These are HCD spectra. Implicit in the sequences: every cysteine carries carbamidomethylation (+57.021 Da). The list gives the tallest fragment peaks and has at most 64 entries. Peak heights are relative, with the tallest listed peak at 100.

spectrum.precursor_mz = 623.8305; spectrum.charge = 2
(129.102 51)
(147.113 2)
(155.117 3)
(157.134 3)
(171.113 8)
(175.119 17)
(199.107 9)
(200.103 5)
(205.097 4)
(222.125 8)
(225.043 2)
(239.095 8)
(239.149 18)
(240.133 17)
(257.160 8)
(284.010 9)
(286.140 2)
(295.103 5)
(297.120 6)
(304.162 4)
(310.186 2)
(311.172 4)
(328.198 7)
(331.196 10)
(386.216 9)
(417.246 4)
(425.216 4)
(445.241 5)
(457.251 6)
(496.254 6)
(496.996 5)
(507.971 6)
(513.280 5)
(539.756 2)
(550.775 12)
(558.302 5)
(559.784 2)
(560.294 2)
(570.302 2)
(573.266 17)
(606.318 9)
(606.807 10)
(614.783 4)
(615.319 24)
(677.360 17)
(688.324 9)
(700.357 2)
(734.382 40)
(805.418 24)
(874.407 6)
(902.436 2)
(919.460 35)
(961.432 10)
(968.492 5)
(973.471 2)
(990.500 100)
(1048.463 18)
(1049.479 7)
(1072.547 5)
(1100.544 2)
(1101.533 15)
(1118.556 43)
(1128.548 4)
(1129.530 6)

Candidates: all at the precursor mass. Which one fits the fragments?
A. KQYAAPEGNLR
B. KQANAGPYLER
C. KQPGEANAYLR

Option B: KQANAGPYLER.

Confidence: 99%
Peak annotations: 175.119 is y1, 304.162 is y2, 417.246 is y3, 677.360 is y5, 734.382 is y6, 805.418 is y7, 919.460 is y8, 990.500 is y9, 1118.556 is y10, 559.784 is y10++, 257.160 is b2, 328.198 is b3, 513.280 is b5, 570.302 is b6, 1072.547 is b10, 902.436 is y8-NH3, 973.471 is y9-NH3, 1100.544 is y10-H2O, 1101.533 is y10-NH3, 550.775 is y10-H2O++, 239.149 is b2-H2O, 240.133 is b2-NH3, 310.186 is b3-H2O, 311.172 is b3-NH3, 425.216 is b4-NH3, 496.254 is b5-NH3, 615.319 is parent-NH3++, 200.103 is internal-QA